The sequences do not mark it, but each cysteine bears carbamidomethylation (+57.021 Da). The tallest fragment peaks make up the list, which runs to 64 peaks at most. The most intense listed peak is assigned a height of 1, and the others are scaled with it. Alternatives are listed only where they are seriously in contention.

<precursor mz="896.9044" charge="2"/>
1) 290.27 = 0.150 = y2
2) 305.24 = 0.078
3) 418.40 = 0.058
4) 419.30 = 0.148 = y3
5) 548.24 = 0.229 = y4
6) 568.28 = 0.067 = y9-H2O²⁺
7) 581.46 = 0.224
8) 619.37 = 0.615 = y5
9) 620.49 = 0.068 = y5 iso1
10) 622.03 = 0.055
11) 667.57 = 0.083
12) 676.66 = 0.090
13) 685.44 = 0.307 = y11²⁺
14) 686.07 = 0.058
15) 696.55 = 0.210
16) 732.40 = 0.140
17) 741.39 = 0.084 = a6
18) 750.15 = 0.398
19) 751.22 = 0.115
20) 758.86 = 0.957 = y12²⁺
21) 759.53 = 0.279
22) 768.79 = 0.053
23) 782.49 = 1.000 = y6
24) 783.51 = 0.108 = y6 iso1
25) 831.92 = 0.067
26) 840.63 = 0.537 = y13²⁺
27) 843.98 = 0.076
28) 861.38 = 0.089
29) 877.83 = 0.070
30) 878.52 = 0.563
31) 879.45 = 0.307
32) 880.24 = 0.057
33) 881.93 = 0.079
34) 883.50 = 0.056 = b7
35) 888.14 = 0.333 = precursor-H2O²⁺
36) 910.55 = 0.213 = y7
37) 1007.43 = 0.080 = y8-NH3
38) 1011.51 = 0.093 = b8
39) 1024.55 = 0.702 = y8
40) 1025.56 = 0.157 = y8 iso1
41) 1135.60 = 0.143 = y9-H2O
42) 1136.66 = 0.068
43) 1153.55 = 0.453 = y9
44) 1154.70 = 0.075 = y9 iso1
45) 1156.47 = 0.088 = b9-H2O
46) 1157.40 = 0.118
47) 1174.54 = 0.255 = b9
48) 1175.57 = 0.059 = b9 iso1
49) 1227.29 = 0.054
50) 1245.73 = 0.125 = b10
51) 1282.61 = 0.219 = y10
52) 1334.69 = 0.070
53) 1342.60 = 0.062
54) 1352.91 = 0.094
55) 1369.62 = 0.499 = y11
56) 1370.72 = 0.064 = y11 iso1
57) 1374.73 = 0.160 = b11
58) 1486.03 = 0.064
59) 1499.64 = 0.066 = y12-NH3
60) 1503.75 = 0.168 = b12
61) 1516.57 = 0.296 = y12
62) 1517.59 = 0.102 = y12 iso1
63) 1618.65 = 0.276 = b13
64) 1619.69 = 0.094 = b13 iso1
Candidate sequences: {"IYFSEENKYAEEDR": 0.99}
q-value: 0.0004
Protein's organism: Saccharomyces cerevisiae
Observed mass: 1791.794 Da
Order not shown by the fragments: none

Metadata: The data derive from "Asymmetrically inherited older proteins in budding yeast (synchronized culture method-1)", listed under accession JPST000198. Species of origin: Saccharomyces cerevisiae. The sample: material: mother cells; treatment: alpha-factor synchronization; time: one cell cycle after G1 release; fraction: fraction 3. The digesting enzyme was trypsin. MS/MS acquired on LTQ Orbitrap. Expect fragment mass errors of up to 0.5 m/z.